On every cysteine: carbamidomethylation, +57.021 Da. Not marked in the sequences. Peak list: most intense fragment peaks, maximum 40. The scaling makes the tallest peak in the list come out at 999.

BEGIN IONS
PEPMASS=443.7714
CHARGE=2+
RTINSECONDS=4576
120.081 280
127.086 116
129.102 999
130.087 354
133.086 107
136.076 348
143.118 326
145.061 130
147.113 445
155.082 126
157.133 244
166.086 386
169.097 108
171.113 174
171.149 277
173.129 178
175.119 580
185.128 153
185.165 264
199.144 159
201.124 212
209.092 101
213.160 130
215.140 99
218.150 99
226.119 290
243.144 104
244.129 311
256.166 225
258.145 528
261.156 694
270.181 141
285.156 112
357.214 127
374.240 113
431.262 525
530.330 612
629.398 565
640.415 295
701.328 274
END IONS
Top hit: SGIVVGLNK
Est. probability: 99%
Mods: none | Error: -0.1 ppm | Share of listed intensity explained: 53% | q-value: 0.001 | From protein: 60S ribosomal protein L36 (KXV57_001530, A0A9P8NME0) | Taxon: Aspergillus fumigatus | Measured neutral mass: 885.528 Da | Stretches of unproven order: S1-G2
Matched peaks: 129.102 = y1-H2O; 130.087 = y1-NH3; 145.061 = b2; 147.113 = y1; 243.144 = y2-H2O; 244.129 = y2-NH3; 256.166 = int. VVG; 258.145 = b3; 261.156 = y2; 270.181 = int. GIV; 285.156 = int. GLN; 357.214 = b4; 374.240 = y3; 431.262 = y4; 530.330 = y5; 629.398 = y6

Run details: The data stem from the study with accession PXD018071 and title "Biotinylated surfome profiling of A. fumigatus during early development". The sample was sourced from Aspergillus fumigatus CEA10. Conditions of this sample: strain: CEA10; extract: SDS buffer extract. Protein cleavage by trypsin. Source instrument: Q Exactive HF.